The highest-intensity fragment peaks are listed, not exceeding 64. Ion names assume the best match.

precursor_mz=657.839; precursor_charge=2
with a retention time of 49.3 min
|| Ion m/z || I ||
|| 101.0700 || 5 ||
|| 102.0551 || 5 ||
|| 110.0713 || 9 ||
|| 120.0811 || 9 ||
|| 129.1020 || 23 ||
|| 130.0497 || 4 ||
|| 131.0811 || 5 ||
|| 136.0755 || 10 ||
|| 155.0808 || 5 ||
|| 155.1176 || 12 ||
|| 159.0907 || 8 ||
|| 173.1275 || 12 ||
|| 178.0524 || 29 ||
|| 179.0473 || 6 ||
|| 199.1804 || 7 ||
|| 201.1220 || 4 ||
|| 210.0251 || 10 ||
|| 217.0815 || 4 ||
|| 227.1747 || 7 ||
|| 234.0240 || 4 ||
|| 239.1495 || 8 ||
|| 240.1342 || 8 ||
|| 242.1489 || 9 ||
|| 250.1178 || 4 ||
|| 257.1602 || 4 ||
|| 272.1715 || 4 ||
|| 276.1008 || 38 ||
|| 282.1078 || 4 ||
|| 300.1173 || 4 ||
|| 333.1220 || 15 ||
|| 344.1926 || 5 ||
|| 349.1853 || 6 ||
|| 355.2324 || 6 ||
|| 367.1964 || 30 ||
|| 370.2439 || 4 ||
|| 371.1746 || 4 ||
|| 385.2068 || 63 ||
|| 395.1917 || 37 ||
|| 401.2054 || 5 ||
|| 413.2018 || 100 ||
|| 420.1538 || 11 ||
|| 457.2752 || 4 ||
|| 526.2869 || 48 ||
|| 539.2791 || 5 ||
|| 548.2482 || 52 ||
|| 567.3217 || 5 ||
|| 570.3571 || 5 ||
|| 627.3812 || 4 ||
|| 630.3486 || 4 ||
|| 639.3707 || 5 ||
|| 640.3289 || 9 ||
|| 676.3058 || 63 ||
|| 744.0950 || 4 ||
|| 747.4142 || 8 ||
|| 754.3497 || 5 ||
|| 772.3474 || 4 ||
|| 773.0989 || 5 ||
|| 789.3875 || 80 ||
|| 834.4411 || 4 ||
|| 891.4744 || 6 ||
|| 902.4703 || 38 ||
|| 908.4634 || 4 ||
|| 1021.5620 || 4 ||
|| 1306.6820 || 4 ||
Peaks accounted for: 179.05: y1; 276.10: y2; 333.12: y3; 420.15: y4; 548.25: y5; 676.31: y6; 789.39: y7; 902.47: y8; 300.12: b3; 413.20: b4; 526.29: b5; 639.37: b6; 282.11: b3-H2O; 395.19: b4-H2O; 1021.56: b10-H2O; 385.21: a4; 155.08: GP internal; 173.13: SI-CO internal; 199.18: IL-CO internal; 201.12: SI internal; 227.17: IL internal; 242.15: IQ internal; 257.16: QK internal; 344.19: QKS internal; 355.23: LIQ internal; 370.24: IQK internal; 457.28: IQKS internal; 101.07: immonium Q
Best hit: [-17.0265]-QTSILIQKSGPC[+57.0215]
Conf.: 99%
Not ruled out: nothing close
Molecular formula: C56H95N15O19S
Precursor neutral mass: 1313.663 Da
Order taken from the database: Q1-S3

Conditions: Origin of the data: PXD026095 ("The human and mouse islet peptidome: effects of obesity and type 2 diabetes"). The study covers Homo sapiens and Mus musculus. The peptides were analyzed without enzymatic digestion. Instrument = Q Exactive.